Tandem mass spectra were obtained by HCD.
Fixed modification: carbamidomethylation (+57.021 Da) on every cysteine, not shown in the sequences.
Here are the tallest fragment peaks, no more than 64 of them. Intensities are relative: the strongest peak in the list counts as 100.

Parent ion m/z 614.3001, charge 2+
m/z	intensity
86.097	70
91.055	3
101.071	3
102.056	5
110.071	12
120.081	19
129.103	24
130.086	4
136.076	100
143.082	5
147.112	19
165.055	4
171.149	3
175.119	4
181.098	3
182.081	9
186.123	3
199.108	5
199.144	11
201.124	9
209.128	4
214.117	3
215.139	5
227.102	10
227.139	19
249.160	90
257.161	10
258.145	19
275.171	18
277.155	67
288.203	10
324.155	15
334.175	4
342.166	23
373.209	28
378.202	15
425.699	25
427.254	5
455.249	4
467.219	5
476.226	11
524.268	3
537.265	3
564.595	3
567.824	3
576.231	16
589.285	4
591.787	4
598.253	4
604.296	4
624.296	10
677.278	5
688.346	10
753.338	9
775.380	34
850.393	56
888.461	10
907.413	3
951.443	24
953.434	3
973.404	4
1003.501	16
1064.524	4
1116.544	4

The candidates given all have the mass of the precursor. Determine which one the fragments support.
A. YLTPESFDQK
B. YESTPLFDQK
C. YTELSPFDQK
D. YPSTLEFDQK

A fits best.

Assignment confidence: firm, 99%
Labelled peaks:
imm L/I	86.097
imm Q	101.071
imm E	102.056
imm F	120.081
y(1)-H2O	129.103
y(1)-NH3	130.086
imm Y	136.076
y(1)	147.112
internal TP-H2O	181.098
internal TP	199.108
internal LT	215.139
internal PE	227.102
a(2)	249.160
y(2)-H2O	257.161
y(2)-NH3	258.145
y(2)	275.171
b(2)	277.155
b(3)	378.202
y(7)++	425.699
y(8)-H2O++	467.219
y(8)++	476.226
y(4)	537.265
internal PESFD	576.231
b(5)	604.296
y(5)	624.296
y(6)	753.338
y(7)	850.393
y(8)	951.443
b(8)	953.434
y(9)	1064.524